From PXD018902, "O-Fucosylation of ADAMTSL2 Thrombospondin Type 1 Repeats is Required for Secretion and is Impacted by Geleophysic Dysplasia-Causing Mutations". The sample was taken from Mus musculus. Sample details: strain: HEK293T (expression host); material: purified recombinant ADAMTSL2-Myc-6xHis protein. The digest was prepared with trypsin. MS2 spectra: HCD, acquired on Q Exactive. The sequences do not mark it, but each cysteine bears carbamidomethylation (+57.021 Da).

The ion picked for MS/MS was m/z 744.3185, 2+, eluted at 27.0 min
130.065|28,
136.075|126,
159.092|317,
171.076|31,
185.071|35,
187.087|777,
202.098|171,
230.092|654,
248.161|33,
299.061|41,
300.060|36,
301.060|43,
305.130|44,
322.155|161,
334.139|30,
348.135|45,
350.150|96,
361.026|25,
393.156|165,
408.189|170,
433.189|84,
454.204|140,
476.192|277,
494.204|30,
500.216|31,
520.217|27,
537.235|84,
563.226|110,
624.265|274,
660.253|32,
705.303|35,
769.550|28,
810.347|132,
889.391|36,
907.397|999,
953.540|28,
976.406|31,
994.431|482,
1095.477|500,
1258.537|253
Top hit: [Carbamyl]-WYTSPWSECTK (0.90)
Modifications: carbamylation on the N-terminus
Elemental formula: C67H90N16O21S
Error: +2.5 ppm
Explained intensity: 75%
Backbone bonds with an ion: 9 of 10
Interpreted peaks:
ion	m/z
imm Y	136.08
imm W	159.09
a1	202.10
b1	230.09
y2	248.16
b2	393.16
y3	408.19
y7++	454.20
b3-H2O	476.19
b3	494.20
PWSE internal	500.22
y4	537.24
b4-H2O	563.23
y5	624.27
y6	810.35
y7-H2O	889.39
y7	907.40
y8	994.43
y9	1095.48
y10	1258.54